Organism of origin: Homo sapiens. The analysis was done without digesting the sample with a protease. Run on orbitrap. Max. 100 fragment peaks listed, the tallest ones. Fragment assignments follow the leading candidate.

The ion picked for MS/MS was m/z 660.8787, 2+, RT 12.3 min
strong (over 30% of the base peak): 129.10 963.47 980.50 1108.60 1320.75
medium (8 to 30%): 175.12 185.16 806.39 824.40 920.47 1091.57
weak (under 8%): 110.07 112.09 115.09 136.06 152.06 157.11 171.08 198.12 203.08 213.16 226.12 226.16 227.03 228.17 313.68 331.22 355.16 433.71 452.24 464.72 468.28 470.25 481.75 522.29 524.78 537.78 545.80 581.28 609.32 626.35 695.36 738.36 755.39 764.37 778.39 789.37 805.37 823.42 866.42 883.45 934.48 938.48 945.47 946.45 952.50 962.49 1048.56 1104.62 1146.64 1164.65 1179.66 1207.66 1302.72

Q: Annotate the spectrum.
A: 110.07 = imm. H; 112.09 = imm. R-NH3; 157.11 = y1-H2O; 175.12 = y1; 185.16 = a2; 198.12 = PQ-CO internal; 213.16 = b2; 226.12 = PQ internal; 226.16 = KP internal; 228.17 = VK internal; 313.68 = y5 2+; 331.22 = y2; 355.16 = PQE internal; 433.71 = y7-NH3 2+; 452.24 = SAHR internal; 468.28 = y3; 481.75 = y8-H2O 2+; 522.29 = y4-NH3; 545.80 = y9-H2O 2+; 609.32 = y5-NH3; 626.35 = y5; 738.36 = y6-NH3; 755.39 = y6; 866.42 = y7-NH3; 883.45 = y7; 962.49 = y8-H2O; 963.47 = y8-NH3; 980.50 = y8; 1091.57 = y9-NH3; 1108.60 = y9; 1146.64 = b10; 1207.66 = y10; 1320.75 = precursor

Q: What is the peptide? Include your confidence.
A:
1. IVKPQESAHRR	near certain, 99%